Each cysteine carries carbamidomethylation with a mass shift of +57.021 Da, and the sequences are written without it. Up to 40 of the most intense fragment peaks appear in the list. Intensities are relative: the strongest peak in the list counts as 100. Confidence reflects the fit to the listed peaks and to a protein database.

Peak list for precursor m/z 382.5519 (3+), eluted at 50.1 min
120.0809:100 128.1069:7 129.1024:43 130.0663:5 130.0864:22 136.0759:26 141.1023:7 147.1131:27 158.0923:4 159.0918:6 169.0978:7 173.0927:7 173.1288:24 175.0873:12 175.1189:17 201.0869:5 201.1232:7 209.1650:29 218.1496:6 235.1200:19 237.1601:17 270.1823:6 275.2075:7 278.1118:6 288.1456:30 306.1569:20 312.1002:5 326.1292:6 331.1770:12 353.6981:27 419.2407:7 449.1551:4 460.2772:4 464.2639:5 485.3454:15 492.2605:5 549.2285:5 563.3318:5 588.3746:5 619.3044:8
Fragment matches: y(1) +K 147.1131; y(4) +EAI 460.2772; y(5) +K 588.3746; b(2) +TV 201.1232; y(1)-18 129.1024; y(1)-17 130.0864; y(8)-18^2 464.2639; a(2) 173.1288
Peptide: TVEDIKEAIK [probable]
Mods: none; Chemical formula: C50H88N12O18; Calculated mass: 1144.6340 Da; Precursor mass error: -0.1 ppm; Intensity explained: 24%; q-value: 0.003; Protein match: 2-hydroxyacyl-CoA lyase (692884, Q2F5Z5); Position in protein: 549-558; Order not shown by the fragments: T1-V2, E3-I5, E7-I9

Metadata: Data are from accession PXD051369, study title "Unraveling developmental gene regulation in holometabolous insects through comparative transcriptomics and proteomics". The sample comes from Bombyx mori. Sample conditions: material: whole animal; time: egg, freshly laid (white); stage: egg. Protein digestion was performed with trypsin. Mass spectrometer: Orbitrap Exploris 480. Fragmentation method: HCD.